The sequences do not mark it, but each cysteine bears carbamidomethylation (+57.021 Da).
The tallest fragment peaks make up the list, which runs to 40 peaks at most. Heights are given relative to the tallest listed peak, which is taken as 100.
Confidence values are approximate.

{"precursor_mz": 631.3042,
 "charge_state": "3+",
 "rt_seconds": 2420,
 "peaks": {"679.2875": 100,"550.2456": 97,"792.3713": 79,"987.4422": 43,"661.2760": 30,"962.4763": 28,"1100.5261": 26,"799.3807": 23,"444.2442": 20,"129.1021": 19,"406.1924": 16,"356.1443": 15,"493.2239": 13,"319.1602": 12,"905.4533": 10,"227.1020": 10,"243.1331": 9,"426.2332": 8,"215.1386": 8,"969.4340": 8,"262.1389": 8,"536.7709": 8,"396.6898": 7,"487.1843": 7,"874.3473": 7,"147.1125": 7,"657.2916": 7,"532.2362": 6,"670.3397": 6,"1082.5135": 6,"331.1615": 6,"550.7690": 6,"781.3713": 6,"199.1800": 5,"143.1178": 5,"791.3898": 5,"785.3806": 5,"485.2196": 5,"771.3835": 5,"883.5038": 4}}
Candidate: SDKLPEEMGLLQ(+0.98)GSSGDK 99%
Formula: C78H130N20O32S
Share of listed intensity explained: 94%
Cleavages seen: 14 of 17
From protein: Cell surface glycoprotein MUC18 (MCAM, P43121)
Location: 614-631
Interpreted peaks:
y1-H2O: 129.10
y1: 147.11
LQ(+0.98)-CO internal: 215.14
PE internal: 227.10
LQ(+0.98) internal: 243.13
y2: 262.14
y3: 319.16
b3: 331.16
PEE internal: 356.14
y8^2+: 396.69
y4: 406.19
b4-H2O: 426.23
b4: 444.24
b9-H2O^2+: 485.22
PEEM internal: 487.18
y5: 493.22
y6-H2O: 532.24
y6: 550.25
b10^2+: 550.77
PEEMGL internal: 657.29
y7-H2O: 661.28
b6: 670.34
y7: 679.29
a7: 771.38
y15^2+: 781.37
y8: 792.37
b7: 799.38
y9: 905.45
y10: 962.48
b9-H2O: 969.43
b9: 987.44
b10-H2O: 1082.51
b10: 1100.53

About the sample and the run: Sampled organism(s): Homo sapiens. The proteins were cleaved with trypsin. Frag. method: HCD.